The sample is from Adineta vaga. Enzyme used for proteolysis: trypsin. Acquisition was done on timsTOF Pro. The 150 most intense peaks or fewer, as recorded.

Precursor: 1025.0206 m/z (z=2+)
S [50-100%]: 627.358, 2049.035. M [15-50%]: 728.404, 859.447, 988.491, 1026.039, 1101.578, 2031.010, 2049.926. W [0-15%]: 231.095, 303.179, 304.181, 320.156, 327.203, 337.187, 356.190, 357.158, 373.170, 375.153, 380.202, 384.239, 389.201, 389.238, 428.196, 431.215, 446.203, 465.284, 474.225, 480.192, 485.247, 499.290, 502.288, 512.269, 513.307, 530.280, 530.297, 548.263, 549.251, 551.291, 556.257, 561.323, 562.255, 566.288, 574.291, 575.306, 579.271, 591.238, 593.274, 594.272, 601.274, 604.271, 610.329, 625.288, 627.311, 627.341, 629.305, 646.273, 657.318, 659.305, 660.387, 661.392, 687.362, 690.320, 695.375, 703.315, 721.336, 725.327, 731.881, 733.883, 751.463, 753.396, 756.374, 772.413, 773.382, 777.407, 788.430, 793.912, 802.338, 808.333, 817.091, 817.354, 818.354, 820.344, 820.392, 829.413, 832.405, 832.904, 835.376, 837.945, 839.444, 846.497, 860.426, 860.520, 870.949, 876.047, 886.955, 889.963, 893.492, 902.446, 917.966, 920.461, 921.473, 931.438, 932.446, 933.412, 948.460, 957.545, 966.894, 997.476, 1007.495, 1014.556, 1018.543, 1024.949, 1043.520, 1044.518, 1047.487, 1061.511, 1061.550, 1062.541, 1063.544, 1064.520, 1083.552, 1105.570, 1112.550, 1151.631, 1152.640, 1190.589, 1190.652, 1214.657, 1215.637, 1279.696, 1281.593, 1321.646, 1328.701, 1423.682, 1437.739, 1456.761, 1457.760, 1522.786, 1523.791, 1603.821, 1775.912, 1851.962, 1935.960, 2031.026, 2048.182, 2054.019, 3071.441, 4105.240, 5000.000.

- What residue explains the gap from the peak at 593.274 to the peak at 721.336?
  Spacing 128.062 -> glutamine (Q), residue mass 128.059.

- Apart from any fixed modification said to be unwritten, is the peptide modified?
  Affirmative: carbamidomethylation on C2.

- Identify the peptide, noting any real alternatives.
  {"LC(cam)TAFQNLIEMTPNIQR": "99%"}

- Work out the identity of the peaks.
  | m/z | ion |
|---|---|
| 303.179 | y2 |
| 627.358 | y5 |
| 728.404 | y6 |
| 859.447 | y7 |
| 988.491 | y8 |
| 1101.578 | y9 |
| 551.291 | y9^2 |
| 1214.657 | y10 |
| 1328.701 | y11 |
| 1456.761 | y12 |
| 1603.821 | y13 |
| 837.945 | y14^2 |
| 1775.912 | y15 |
| 1935.960 | y16 |
| 446.203 | b4 |
| 593.274 | b5 |
| 721.336 | b6 |
| 835.376 | b7 |
| 948.460 | b8 |
| 1061.550 | b9 |
| 1190.589 | b10 |
| 1321.646 | b11 |
| 610.329 | y5-NH3 |
| 1083.552 | y9-H2O |
| 793.912 | y13-NH3^2 |
| 829.413 | y14-NH3^2 |
| 357.158 | b3-H2O |
| 428.196 | b4-H2O |
| 703.315 | b6-H2O |
| 931.438 | b8-NH3 |
| 1044.518 | b9-NH3 |
| 2049.035 | parent |
| 480.192 | int C(cam)TAF |
| 932.446 | b8-NH3 iso1 |

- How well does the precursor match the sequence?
  Since the calculated m/z is 1025.0164, the error works out to +4.1 ppm.

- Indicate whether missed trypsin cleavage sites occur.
  The peptide contains none.